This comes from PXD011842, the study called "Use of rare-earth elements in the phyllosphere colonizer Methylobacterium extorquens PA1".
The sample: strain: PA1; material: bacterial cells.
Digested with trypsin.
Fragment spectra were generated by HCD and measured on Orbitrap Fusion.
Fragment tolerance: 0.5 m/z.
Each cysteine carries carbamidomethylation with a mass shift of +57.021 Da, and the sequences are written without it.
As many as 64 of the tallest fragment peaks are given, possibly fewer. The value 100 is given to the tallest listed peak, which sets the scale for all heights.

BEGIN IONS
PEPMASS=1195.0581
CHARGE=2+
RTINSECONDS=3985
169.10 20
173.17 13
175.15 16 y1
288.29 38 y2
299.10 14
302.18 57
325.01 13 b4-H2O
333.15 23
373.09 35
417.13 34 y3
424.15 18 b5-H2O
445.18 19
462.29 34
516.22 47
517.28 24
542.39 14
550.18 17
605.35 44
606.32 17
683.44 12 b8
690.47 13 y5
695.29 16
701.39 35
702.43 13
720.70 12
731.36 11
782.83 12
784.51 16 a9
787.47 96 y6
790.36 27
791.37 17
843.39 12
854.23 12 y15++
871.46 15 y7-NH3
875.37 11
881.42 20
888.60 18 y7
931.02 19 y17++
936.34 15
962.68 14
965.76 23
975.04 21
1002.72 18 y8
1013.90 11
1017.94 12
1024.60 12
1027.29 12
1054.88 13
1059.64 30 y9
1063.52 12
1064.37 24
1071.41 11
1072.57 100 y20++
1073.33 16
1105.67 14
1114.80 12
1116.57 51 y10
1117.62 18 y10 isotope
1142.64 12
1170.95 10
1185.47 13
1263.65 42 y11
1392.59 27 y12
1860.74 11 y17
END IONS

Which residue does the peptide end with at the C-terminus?
Arginine, written R.

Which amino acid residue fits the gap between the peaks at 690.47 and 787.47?
A difference of 97.00 is observed; it matches proline (P), residue mass 97.05.

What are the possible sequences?
GSTPVSGPENAEFGGNTPCLEIR (prob. 99%)

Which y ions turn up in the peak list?
y1, y2, y3, y5, y6, y7, y8, y9, y10, y11, y12, y15, y17 and y20.